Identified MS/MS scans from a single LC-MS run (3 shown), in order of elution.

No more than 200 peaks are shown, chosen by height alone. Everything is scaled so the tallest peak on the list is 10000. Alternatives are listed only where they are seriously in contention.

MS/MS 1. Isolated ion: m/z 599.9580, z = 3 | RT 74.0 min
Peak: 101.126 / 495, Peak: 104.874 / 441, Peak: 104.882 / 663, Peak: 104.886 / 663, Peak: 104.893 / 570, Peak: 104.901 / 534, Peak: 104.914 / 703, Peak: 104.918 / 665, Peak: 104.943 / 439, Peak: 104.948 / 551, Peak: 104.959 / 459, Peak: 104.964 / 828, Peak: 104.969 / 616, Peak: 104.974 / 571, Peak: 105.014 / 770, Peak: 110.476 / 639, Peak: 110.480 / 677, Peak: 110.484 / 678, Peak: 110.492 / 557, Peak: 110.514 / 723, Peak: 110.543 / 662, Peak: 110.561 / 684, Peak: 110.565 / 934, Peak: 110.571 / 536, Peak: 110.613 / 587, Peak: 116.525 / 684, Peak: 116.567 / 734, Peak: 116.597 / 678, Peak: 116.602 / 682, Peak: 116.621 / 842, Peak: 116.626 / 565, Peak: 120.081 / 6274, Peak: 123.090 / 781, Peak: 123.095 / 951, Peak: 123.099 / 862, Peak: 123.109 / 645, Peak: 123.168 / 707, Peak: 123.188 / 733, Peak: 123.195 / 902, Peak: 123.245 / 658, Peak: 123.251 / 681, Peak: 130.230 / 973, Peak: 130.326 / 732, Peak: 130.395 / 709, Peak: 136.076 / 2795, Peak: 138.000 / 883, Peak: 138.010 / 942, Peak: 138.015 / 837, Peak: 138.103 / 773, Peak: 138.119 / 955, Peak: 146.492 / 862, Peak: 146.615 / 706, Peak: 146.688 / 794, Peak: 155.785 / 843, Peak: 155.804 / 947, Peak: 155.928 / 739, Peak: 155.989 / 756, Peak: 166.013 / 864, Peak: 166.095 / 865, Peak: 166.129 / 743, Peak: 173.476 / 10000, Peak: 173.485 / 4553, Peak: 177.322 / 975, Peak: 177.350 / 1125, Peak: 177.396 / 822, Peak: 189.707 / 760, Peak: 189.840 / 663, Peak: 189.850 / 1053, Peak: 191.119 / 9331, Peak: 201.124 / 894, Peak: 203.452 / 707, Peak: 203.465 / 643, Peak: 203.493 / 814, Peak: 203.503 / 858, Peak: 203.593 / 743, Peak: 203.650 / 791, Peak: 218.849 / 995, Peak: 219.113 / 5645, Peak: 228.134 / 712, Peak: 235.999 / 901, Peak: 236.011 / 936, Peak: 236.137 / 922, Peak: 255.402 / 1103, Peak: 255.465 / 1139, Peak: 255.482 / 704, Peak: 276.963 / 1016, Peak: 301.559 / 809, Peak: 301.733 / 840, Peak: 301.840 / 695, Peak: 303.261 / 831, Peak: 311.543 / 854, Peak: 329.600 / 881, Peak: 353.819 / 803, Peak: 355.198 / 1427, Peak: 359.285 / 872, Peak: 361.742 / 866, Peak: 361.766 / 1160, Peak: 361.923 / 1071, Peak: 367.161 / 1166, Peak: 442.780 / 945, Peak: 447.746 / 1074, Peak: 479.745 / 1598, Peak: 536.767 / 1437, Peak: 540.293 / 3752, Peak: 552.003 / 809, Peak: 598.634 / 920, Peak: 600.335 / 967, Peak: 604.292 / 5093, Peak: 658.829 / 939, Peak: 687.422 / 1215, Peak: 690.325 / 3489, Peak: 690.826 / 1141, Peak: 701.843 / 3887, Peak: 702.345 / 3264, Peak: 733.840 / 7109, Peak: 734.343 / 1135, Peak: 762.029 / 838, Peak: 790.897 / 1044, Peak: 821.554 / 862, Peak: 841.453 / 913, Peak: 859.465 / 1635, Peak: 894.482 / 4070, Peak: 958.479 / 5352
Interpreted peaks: y5 = 604.292 | y8 +PEK = 958.479 | y8 2+ = 479.745 | y9 2+ +N = 536.767 | y12 2+ +SGY = 690.325 | y13 2+ +S = 733.840 | b2 +AF = 219.113 | y5-CH4SO = 540.293 | y8-CH4SO = 894.482 | y8-CH4SO 2+ = 447.746 | y13-CH4SO 2+ = 701.843 | a2 = 191.119 | internal PEK = 355.198 | F immonium = 120.081 | Y immonium = 136.076 | y12 2+ 13C = 690.826 | y13-CH4SO 2+ 13C = 702.345 | y13 2+ 13C = 734.343
Peptide: AFISSGYNPEKPM(+15.99)ANR (fairly confident)
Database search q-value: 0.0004 | Protein: Sulfite reductase, dissimilatory-type subunit beta (dsvB, P45575)

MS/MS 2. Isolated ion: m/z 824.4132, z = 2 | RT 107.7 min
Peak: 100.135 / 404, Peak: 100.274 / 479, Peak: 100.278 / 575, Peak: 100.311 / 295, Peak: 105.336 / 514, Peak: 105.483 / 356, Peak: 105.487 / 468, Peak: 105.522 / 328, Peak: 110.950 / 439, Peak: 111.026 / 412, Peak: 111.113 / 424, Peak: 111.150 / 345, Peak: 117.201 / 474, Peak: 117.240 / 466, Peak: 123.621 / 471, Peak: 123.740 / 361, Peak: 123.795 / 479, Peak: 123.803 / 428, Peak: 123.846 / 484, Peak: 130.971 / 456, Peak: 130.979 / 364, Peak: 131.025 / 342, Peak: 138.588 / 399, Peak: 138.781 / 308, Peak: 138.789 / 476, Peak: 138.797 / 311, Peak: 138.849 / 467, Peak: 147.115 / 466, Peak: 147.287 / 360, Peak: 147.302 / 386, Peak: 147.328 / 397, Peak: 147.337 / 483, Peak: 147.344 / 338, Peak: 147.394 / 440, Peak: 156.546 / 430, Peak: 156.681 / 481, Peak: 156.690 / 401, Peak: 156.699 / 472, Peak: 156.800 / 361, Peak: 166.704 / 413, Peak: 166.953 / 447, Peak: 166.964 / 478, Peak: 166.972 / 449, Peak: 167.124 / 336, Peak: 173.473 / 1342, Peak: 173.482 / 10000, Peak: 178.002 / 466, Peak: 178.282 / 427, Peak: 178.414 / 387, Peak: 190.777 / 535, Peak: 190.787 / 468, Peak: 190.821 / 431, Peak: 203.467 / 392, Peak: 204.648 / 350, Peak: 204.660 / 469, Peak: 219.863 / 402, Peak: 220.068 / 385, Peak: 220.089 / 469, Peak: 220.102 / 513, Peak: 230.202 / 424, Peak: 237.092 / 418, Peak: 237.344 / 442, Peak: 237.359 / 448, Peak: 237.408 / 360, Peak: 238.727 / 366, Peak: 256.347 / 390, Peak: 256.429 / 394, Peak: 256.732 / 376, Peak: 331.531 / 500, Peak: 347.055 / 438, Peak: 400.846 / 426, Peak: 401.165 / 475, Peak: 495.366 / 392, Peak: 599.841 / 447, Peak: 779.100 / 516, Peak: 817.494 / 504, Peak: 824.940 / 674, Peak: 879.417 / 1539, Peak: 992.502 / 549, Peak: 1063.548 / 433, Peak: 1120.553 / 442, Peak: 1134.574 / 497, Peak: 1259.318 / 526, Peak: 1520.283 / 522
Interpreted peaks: y8 = 879.417 | y9 +I = 992.502 | y10 +A = 1063.548 | y11 +A = 1134.574 | b4 = 401.165
Peptide: LDGDLAAIMLAC(+57.02)ATGR (fairly confident)
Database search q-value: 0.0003 | Protein: Phosphoribosylamine--glycine ligase (purD, Q72ET0)

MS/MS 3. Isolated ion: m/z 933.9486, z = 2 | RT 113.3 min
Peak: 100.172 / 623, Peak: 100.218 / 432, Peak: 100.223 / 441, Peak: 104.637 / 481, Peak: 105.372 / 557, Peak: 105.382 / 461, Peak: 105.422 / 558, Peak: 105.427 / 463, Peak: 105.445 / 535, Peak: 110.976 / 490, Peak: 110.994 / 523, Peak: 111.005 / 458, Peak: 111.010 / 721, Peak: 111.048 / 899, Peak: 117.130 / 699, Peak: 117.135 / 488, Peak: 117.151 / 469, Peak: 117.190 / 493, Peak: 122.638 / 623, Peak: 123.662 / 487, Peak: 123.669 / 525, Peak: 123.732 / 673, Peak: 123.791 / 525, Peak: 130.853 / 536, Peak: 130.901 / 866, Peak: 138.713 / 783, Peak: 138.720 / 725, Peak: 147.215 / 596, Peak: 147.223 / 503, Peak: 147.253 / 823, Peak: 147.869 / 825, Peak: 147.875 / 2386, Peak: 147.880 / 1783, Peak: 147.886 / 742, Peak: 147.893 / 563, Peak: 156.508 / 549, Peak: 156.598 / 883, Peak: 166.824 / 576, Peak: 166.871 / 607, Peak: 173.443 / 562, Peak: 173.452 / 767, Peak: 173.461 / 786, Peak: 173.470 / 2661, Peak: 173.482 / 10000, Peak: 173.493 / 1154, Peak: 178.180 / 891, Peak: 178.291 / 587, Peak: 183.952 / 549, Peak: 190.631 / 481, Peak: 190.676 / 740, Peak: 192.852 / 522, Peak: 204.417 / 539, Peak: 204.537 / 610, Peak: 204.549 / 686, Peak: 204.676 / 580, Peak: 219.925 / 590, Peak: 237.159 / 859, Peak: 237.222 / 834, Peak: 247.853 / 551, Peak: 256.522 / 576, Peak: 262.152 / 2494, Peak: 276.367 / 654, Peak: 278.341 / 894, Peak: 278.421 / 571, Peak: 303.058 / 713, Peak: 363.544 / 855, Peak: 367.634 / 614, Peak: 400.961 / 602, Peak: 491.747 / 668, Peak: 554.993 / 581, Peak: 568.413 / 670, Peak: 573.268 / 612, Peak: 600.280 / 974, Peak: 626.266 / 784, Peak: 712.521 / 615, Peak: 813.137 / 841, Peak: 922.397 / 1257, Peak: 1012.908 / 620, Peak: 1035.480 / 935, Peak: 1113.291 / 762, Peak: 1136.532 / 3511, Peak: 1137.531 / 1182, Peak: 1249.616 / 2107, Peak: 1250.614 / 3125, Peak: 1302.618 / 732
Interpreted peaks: y2 +SR = 262.152 | y8 = 922.397 | y9 +L = 1035.480 | y10 +T = 1136.532 | y11 +I = 1249.616 | b6-H2O = 600.280 | b12-H2O = 1302.618 | y10 13C = 1137.531 | y11 13C = 1250.614
Peptide: EAFGNVITLMEDGIDSR (fairly confident)
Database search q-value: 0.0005 | Protein: HAMP domain protein (DVUA0099, Q72WJ0)

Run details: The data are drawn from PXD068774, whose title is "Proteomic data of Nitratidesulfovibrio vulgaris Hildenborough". Material from Nitratidesulfovibrio vulgaris str. Hildenborough was analysed. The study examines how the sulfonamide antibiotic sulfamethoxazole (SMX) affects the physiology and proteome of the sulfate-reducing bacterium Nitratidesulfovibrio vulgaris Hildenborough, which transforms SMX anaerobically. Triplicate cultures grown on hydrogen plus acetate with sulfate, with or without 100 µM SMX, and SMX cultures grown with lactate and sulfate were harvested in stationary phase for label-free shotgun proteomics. Sample details: strain: Hildenborough DSM 644; material: whole cell pellet; treatment: no sulfamethoxazole; dose: 0 µM; medium: hydrogen, acetate, sulfate; time: day 31, late stationary phase; extract: tryptic digest of crude extract. Proteolysis: trypsin. Instrument: Orbitrap Fusion, HCD.